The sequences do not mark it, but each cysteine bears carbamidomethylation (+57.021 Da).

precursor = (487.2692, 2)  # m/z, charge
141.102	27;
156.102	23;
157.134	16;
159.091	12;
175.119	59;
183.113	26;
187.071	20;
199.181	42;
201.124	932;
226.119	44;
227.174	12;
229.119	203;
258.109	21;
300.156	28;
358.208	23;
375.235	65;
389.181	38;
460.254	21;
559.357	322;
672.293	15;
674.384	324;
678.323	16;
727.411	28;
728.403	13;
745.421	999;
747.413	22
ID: DIADALTVR
Confidence: 0.99
Lower-ranked matches: none in contention
Elemental formula: C41H72N12O15 | Error: -0.2 ppm | Cleavages seen: 5 of 8 | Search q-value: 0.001
Peak labels: 745.421 is y7; 201.124 is a2; 674.384 is y6; 559.357 is y5; 229.119 is b2; 375.235 is y3; 175.119 is y1; 727.411 is y7-H2O; 300.156 is b3; 358.208 is y3-NH3; 258.109 is internal ADA; 187.071 is internal AD

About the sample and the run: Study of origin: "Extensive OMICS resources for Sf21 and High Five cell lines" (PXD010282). Species in the dataset: Spodoptera frugiperda and Trichoplusia ni. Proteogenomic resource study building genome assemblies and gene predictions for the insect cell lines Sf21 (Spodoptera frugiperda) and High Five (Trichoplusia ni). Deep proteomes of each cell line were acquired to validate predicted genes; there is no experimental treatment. Proteolysis: trypsin. Multiply charged fragments may be listed at their singly charged m/z, since the data were charge-deconvoluted.